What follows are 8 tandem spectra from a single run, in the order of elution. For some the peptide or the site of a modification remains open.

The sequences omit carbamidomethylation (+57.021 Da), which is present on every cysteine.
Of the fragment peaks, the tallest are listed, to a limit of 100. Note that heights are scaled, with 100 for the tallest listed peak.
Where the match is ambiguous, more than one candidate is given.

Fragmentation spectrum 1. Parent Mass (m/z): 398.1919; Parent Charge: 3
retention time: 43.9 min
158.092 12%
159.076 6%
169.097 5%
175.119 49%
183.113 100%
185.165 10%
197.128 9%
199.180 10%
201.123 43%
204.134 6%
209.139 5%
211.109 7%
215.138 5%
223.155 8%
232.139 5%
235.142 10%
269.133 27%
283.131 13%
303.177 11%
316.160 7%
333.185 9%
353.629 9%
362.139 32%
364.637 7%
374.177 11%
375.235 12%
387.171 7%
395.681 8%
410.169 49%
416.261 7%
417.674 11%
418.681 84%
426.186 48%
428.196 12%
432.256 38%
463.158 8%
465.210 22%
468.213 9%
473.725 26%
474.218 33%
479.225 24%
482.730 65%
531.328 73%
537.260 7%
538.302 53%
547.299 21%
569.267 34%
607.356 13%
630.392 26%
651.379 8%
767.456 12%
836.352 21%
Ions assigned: none made
Top hit: not identified

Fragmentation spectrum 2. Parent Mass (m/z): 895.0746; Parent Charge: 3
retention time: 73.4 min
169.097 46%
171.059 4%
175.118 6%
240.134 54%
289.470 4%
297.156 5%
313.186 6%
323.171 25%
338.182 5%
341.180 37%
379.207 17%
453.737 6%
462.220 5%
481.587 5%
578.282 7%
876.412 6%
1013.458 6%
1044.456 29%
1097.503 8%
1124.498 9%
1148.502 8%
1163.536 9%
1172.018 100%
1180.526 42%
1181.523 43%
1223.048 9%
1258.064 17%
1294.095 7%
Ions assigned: none made
Top hit: no reliable match

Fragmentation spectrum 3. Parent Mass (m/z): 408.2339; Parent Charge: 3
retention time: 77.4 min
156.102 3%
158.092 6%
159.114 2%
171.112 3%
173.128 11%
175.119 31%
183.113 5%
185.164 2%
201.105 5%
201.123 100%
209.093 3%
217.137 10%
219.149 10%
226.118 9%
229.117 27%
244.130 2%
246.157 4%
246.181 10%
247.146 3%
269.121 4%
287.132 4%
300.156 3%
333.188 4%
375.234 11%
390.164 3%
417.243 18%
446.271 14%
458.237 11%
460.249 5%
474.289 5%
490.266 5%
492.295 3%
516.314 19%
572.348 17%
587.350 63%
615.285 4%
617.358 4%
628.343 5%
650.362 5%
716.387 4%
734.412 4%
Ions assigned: none made
Top hit: unidentified

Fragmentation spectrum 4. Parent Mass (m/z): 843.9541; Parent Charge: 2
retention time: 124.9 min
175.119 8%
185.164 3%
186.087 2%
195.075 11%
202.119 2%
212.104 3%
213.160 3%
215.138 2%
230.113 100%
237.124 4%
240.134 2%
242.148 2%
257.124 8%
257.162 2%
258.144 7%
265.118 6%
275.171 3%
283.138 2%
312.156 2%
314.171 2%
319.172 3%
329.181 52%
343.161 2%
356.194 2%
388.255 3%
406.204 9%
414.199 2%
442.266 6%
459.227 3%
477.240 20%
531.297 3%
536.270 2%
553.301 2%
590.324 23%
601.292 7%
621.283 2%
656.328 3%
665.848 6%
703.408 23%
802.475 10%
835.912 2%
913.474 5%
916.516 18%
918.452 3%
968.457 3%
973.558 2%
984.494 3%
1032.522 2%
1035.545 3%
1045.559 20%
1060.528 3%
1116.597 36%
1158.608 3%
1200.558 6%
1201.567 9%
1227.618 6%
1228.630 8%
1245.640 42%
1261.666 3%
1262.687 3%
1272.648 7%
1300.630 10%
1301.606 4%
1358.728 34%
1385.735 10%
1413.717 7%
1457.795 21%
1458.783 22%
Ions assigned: none made
Top hit: not identified

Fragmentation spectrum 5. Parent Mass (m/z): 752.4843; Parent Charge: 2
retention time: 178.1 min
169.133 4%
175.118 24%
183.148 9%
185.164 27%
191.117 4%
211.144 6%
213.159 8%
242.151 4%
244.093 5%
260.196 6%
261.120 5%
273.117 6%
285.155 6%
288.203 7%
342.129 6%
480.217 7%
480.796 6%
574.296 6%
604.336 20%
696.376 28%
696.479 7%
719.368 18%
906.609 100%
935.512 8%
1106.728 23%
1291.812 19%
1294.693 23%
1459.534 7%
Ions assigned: {"175.118": "y1", "696.479": "y6", "906.609": "y8", "1106.728": "y10", "1291.812": "y12", "213.159": "b2", "185.164": "a2", "183.148": "internal-LP-CO", "211.144": "internal-LP", "273.117": "internal-GQS", "285.155": "internal-VGQ"}
Top hit: LVGQSLPLPVILVR
Certainty: very likely

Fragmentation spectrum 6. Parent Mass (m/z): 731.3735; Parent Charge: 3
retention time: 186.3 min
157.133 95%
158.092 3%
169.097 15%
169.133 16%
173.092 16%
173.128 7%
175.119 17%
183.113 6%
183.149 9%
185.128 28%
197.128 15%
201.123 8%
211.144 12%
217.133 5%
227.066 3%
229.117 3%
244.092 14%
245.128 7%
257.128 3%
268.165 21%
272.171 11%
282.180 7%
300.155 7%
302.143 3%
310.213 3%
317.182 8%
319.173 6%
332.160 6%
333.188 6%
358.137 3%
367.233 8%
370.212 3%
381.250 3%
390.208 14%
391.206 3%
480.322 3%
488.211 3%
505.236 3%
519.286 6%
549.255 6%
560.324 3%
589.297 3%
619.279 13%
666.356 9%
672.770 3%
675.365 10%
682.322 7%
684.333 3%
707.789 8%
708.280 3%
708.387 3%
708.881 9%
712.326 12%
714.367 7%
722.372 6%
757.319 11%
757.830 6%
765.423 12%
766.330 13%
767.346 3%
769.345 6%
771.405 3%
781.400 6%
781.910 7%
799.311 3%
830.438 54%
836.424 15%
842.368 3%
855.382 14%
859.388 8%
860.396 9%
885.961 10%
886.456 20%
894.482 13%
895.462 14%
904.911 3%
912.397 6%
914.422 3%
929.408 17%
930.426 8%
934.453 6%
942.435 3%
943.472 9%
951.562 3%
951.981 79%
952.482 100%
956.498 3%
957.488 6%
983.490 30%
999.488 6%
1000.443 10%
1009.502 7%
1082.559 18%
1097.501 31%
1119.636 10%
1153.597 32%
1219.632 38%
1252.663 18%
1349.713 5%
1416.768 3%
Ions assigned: none made
Top hit: no reliable match

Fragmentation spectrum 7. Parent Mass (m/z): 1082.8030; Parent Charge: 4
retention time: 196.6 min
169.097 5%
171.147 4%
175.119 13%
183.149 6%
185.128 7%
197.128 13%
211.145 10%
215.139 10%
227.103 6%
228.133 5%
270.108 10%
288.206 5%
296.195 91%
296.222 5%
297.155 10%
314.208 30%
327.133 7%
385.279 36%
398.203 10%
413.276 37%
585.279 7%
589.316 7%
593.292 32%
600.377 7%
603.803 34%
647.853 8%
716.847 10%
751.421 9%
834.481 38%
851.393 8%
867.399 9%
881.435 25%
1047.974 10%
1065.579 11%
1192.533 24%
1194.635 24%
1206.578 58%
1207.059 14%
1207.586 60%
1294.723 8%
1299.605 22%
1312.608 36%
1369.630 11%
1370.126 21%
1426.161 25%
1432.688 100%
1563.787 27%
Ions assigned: none made
Top hit: unassigned

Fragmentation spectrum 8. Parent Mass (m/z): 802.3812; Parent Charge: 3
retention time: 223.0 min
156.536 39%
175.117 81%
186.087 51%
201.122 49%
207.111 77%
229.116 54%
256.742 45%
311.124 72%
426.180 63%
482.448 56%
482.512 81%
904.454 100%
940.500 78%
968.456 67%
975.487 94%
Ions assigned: none made
Top hit: unknown

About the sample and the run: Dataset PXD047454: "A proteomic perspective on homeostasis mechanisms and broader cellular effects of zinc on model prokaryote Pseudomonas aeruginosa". The origin of the sample is Pseudomonas aeruginosa PAO1. Proteomic study of how zinc availability affects Pseudomonas aeruginosa, comparing cultures grown in M9 minimal medium with or without 14.2 µM added Zn2+. Strain MPAO1 and a cntM knockout unable to make the zinc-complexing metabolite pseudopaline were used, with biological triplicates analysed by both DDA and DIA. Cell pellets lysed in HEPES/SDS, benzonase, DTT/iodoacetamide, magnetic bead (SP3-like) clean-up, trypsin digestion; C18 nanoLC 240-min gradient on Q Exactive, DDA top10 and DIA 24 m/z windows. Experimental condition: material: cells; medium: M9 minimal medium; time: 16 h (mid-log phase). Proteolytic enzyme: trypsin. Spectra from Q Exactive.